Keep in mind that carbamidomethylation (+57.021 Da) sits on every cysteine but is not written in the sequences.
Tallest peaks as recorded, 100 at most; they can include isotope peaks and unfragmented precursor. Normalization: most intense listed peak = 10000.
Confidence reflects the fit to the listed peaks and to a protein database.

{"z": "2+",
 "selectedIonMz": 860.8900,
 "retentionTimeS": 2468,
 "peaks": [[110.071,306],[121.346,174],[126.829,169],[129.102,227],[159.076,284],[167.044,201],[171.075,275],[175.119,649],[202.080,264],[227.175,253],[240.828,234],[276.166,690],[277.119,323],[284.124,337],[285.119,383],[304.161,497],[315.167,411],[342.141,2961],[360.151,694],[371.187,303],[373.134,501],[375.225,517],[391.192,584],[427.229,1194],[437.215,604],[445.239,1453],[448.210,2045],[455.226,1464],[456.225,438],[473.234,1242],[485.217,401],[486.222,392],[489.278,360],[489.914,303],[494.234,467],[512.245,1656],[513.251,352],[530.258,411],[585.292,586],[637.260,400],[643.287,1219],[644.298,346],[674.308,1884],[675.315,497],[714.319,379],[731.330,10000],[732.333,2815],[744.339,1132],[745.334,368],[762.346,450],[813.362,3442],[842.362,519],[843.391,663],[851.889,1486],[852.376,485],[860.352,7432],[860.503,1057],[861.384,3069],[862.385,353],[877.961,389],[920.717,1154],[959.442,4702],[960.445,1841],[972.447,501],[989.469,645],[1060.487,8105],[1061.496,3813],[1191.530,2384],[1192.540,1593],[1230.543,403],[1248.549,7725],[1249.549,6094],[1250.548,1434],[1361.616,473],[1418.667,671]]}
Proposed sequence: SASGGLGMTVEGPEGSER, secure
Molecular formula: C68H113N21O29S
Monoisotopic mass: 1719.7734 Da
Share of listed intensity explained: 73%
Species: Homo sapiens
Residues the ladder does not order: S1-A2, S3-G4, V10-E11, P13-E14
Ion assignments: 731.330 y7, 1060.487 y10, 1248.549 y12, 1249.549 y12 iso1, 959.442 y9, 1061.496 y10 iso1, 342.141 b5-H2O, 732.333 y7 iso1, 1191.530 y11, 448.210 y4, 674.308 y6, 960.445 y9 iso1, 512.245 b7-H2O, 1192.540 y11 iso1, 851.889 parent-H2O 2+, 455.226 b6-H2O, 445.239 a6, 1250.548 y12 iso2, 473.234 b6, 643.287 b8-H2O, 744.339 b9-H2O, 360.151 b5, 1418.667 y14, 175.119 y1, 391.192 y3, 842.362 y8-H2O, 972.447 b11-H2O, 304.161 y2, 675.315 y6 iso1, 852.376 parent-NH3 2+, 762.346 b9, 456.225 b6-H2O iso1, 315.167 int SGGL, 530.258 b7, 1230.543 y12-H2O, 285.119 b4-H2O, 513.251 b7-H2O iso1, 284.124 int EGP, 159.076 b2, 202.080 int SGG

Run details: This sample is of Homo sapiens origin. For these spectra the fragmentation method was HCD.